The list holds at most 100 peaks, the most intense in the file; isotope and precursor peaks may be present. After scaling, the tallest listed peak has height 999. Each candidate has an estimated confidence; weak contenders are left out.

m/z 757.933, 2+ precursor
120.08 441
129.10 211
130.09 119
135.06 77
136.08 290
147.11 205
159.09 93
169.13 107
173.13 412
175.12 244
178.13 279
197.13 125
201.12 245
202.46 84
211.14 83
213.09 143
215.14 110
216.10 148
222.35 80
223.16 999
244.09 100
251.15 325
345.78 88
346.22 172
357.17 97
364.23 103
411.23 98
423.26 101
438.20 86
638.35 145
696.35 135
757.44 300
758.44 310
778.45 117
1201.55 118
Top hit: HILDSIVVSQYLK
Probability correct: 99%
Formula: C70H115N17O20 | Share of listed intensity explained: 53% | Bond coverage: 6 of 12 | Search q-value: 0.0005 | Stretches of unproven order: H1-I2, D4-V7, S9-Q10, Y11-L12
Ion assignments: y1 +K (147.11), y3 +YL (423.26), y5 +SQ (638.35), b2 +HI (251.15), b3 +L (364.23), b7 (778.45), y1-18 (129.10), y1-17 (130.09), b3-18 (346.22), a2 (223.16), internal-SI-28 (173.13), internal-SI (201.12), internal-SQ (216.10), Imm-Y (136.08)

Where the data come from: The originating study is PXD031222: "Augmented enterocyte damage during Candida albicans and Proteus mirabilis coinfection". Species in the dataset: Candida albicans and Proteus mirabilis HI4320. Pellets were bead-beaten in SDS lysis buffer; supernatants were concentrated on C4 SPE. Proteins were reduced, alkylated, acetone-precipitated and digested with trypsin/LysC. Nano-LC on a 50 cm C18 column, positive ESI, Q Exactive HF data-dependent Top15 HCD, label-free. Conditions of this sample: strain: HI4320; medium: KBM cell culture medium; treatment: none (unconditioned medium); time: 5 h. The digesting enzyme was trypsin. Tandem mass spectra were obtained on Q Exactive HF.